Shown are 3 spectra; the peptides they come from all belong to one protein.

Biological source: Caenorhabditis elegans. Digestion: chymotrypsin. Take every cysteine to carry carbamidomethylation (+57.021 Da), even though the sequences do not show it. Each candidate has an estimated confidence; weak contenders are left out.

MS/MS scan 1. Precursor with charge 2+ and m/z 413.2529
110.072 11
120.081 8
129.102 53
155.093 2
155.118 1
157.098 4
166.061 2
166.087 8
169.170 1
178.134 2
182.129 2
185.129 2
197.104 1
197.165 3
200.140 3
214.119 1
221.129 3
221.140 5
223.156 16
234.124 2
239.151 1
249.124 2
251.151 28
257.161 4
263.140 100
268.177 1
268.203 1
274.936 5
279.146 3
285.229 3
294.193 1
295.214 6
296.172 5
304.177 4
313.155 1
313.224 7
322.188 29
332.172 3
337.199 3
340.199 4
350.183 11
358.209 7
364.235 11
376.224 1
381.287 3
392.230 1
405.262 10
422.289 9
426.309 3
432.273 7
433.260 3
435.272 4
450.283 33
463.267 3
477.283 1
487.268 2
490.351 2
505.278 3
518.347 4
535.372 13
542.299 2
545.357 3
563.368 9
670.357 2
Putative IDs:
1. KAIHIPF - secure
Peaks accounted for:
166.087 y1+
263.140 y2+
376.224 y3+
200.140 b2+
313.224 b3+
450.283 b4+
563.368 b5+
182.129 b2-H2O+
295.214 b3-H2O+
432.273 b4-H2O+
433.260 b4-NH3+
545.357 b5-H2O+
285.229 a3+
422.289 a4+
535.372 a5+
185.129 int AI
223.156 int IH-CO
251.151 int IH
322.188 int AIH
364.235 int IHI
435.272 int AIHI
110.072 imm H
120.081 imm F

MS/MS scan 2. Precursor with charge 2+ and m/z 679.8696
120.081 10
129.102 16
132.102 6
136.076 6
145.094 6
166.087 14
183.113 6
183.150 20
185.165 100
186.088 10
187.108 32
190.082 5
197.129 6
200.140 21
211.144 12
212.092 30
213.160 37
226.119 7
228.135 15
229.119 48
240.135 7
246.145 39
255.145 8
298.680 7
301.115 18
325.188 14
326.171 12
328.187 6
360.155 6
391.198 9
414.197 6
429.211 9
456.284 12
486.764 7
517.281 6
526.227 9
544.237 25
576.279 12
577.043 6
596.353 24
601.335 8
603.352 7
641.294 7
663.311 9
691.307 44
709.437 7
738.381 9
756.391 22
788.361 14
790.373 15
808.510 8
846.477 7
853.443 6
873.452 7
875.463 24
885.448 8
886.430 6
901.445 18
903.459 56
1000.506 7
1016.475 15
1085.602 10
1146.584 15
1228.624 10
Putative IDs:
1. IVDGQKDFPINL - secure
Peaks accounted for:
132.102 y1+
246.145 y2+
456.284 y4+
603.352 y5+
846.477 y7+
1146.584 y10+
213.160 b2+
328.187 b3+
756.391 b7+
903.459 b8+
1000.506 b9+
228.135 y2-H2O+
229.119 y2-NH3+
1228.624 y11-NH3+
738.381 b7-H2O+
885.448 b8-H2O+
886.430 b8-NH3+
185.165 a2+
875.463 a8+
183.150 int PI-CO
186.088 int GQ
211.144 int PI
301.115 int DGQ
325.188 int PIN
360.155 int DFP
391.198 int KDF
429.211 int DGQK
120.081 imm F

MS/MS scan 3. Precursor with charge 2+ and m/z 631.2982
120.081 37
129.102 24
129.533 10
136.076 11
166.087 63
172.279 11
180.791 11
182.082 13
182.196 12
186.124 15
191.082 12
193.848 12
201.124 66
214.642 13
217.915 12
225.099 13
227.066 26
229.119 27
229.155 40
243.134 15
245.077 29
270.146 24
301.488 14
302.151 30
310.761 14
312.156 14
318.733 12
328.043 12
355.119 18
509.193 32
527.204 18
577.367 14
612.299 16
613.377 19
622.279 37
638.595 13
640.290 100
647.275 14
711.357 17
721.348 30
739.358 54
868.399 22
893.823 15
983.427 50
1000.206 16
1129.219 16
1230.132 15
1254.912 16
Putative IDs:
1. GHCATLVEDIF - secure
Peaks accounted for:
166.087 y1+
355.119 b3+
527.204 b5+
640.290 b6+
739.358 b7+
868.399 b8+
983.427 b9+
509.193 b5-H2O+
622.279 b6-H2O+
721.348 b7-H2O+
711.357 a7+
201.124 int VE-CO
227.066 int ED-H2O
229.119 int VE
245.077 int ED
120.081 imm F

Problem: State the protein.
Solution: Serine carboxypeptidase ctsa-1.1 (ctsa-1.1, P52717).

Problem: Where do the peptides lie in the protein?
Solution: IVDGQKDFPINL (175-186), GHCATLVEDIF (242-252), KAIHIPF (343-349).

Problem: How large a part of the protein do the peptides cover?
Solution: They account for 30 of the protein's 469 residues (6%).